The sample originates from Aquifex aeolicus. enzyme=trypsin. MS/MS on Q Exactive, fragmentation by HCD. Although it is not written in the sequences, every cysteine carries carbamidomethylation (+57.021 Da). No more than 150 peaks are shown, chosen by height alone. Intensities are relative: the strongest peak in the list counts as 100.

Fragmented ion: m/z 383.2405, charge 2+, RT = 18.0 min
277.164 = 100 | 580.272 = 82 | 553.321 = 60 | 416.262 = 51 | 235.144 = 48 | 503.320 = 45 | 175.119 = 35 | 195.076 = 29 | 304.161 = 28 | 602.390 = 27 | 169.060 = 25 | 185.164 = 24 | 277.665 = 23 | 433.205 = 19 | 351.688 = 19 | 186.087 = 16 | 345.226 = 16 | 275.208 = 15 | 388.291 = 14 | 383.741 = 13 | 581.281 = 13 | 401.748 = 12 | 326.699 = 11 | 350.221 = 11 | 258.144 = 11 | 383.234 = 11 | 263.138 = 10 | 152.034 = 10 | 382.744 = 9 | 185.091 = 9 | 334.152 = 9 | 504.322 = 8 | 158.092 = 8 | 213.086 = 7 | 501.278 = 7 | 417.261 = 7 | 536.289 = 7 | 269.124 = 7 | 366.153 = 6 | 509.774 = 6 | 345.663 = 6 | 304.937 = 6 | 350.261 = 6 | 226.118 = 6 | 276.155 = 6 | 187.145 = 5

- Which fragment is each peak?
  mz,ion
175.119,y1
345.226,y3
416.262,y4
553.321,y5
277.164,y5^2
326.699,y6^2
350.221,b3
158.092,y1-NH3
185.164,a2
277.665,y5^2 isotope

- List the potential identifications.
  LVHAAVR
Est. probability: 99%
Also possible: none found

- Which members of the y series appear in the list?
  y1, y3, y4, y5 and y6.